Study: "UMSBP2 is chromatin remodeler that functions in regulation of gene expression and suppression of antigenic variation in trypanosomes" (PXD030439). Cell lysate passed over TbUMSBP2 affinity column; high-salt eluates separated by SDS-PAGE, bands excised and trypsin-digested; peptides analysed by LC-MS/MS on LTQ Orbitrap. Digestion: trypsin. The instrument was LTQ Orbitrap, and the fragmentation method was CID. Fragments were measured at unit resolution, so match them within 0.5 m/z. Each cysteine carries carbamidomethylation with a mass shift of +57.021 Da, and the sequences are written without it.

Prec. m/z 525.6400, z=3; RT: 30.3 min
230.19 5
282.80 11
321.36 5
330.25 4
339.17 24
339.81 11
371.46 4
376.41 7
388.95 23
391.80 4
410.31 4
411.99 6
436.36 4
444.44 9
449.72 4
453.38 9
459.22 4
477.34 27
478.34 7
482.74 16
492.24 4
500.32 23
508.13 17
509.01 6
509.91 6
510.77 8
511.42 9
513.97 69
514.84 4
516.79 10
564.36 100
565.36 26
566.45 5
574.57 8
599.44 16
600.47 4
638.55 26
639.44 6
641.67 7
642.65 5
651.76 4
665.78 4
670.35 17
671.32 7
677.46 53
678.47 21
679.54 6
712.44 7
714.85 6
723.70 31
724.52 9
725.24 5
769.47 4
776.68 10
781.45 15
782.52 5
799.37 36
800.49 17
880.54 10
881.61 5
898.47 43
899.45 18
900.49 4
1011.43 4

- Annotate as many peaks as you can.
  y3 (376.41) | y4 (477.34) | y5 (564.36) | y5++ (282.80) | y6 (677.46) | y7++ (388.95) | y8++ (453.38) | y10++ (574.57) | y11++ (638.55) | y13++ (723.70) | y13+++ (482.74) | b6 (670.35) | b7 (799.37) | b8 (898.47) | b8++ (449.72) | y8-H2O++ (444.44) | b4-H2O (410.31) | b7-H2O (781.45) | b8-H2O (880.54) | y4 isotope (478.34) | y5 isotope (565.36) | b6 isotope (671.32) | y6 isotope (678.47) | b7-H2O isotope (782.52) | b7 isotope (800.49) | b8-H2O isotope (881.61) | b8 isotope (899.45)

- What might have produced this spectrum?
  1. [Acetyl]-SGIKIEEVISTTKK | 99%

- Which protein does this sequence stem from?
  RuvB-like helicase (Tb04.2L9.390, Q581V4), residues 2 to 15.

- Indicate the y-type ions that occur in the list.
  y3, y4, y5, y6, y7, y8, y10, y11 and y13.